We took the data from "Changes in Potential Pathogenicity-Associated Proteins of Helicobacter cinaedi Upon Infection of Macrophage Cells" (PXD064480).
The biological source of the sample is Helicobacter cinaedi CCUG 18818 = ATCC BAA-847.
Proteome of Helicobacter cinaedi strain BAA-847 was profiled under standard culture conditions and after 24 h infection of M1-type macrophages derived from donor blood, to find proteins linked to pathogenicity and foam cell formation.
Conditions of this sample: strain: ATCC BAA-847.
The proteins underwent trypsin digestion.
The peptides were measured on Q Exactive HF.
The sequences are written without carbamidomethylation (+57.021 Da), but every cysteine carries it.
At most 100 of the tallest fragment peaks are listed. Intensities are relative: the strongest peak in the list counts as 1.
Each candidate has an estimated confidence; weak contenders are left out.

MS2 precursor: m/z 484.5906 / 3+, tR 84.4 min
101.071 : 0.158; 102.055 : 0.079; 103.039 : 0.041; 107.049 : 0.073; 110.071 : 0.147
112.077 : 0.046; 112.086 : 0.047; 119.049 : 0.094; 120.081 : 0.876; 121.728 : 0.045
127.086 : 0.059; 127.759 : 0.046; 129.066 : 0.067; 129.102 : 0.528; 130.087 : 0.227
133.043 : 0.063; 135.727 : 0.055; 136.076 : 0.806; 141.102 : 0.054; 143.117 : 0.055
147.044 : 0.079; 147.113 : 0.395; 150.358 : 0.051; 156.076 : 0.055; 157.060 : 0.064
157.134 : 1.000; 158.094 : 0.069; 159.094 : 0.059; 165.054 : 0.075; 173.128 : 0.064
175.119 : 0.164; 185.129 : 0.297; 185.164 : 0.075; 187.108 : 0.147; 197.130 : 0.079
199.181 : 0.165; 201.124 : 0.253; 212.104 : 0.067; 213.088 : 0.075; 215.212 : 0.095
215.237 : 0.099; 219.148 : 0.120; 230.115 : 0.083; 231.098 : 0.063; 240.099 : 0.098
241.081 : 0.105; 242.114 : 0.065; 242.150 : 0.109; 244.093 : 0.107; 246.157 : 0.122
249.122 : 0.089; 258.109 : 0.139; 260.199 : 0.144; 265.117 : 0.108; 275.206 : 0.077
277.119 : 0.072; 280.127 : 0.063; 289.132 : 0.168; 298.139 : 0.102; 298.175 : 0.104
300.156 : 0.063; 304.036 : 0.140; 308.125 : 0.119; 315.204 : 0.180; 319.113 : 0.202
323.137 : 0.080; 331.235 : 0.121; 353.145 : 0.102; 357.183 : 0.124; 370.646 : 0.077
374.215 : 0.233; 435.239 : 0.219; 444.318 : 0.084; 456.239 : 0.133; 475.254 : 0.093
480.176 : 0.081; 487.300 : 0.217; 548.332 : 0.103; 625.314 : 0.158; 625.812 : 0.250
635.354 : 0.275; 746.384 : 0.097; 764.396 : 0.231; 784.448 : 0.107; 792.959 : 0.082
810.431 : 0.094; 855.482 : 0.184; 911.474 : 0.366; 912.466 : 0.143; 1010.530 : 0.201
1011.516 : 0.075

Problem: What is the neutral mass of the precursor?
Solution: That works out to 1450.750 Da: (m/z − 1.00728) × 3.

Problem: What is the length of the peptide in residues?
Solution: The peptide is 12 residues long.

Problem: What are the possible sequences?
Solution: ALQEVFESLCKK (prob. 0.99)

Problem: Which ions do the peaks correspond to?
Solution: 101.071: immonium Q | 102.055: immonium E | 120.081: immonium F | 129.102: y(1)-18 | 130.087: y(1)-17 | 133.043: immonium C(cam) | 147.113: y(1) | 157.134: a(2) | 185.129: b(2) | 275.206: y(2) | 435.239: y(3) | 456.239: y(7)^2 | 548.332: y(4) | 625.314: y(10)-18^2 | 625.812: y(10)-17^2 | 635.354: y(5) | 746.384: y(6)-18 | 764.396: y(6) | 911.474: y(7) | 1010.530: y(8)

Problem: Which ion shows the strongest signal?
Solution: The signal at m/z 157.134 is annotated a(2): the first 2 residues (AL), charge 1+, minus CO.

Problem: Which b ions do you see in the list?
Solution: b2.